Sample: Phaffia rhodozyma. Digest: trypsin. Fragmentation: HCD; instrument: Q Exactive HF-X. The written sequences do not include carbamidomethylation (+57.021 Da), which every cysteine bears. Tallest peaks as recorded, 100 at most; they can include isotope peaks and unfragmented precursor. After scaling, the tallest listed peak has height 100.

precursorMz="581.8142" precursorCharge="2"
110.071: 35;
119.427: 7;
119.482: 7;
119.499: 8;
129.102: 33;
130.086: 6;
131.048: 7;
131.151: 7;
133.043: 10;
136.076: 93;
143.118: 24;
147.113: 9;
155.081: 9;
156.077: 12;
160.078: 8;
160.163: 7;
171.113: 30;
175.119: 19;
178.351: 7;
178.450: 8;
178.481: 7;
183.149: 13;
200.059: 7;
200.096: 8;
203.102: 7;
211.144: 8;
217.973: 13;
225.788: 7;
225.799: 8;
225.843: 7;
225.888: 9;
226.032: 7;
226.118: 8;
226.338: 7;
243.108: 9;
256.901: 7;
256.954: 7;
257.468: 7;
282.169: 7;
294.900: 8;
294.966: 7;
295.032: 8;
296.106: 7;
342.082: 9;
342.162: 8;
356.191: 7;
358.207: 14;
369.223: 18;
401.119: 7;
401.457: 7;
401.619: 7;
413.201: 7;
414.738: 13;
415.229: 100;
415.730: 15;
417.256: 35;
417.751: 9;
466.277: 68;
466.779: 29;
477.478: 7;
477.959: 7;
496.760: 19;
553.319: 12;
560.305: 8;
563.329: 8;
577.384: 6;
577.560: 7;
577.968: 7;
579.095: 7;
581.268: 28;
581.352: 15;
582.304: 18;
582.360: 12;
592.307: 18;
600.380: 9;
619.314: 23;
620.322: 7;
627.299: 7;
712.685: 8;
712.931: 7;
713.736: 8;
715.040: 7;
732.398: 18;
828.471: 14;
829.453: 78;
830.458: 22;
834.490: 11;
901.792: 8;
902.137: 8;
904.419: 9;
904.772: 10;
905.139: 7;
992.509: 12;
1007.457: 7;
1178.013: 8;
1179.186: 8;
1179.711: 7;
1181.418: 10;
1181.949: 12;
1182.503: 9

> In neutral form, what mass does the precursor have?
First m/z − 1.00728, then × 2: 1161.614 Da.

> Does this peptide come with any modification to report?
Yes, the peptide carries a diglycine remnant of ubiquitin on K8.

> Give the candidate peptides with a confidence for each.
1) AVYPLSDK(gg)R	very high

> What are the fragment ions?
ion	m/z
Imm-Y	136.076
a2	143.118
b2	171.113
y1	175.119
internal-PLSD	413.201
y6^2	415.229
y6^2 M+1	415.730
y2	417.256
y7^2	496.760
y4	619.314
y4 M+1	620.322
y5	732.398
y6	829.453
y6 M+1	830.458
y7	992.509

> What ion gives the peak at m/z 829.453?
What appears at m/z 829.453 is y6, namely the last 6 residues (PLSDKR), charge 1+.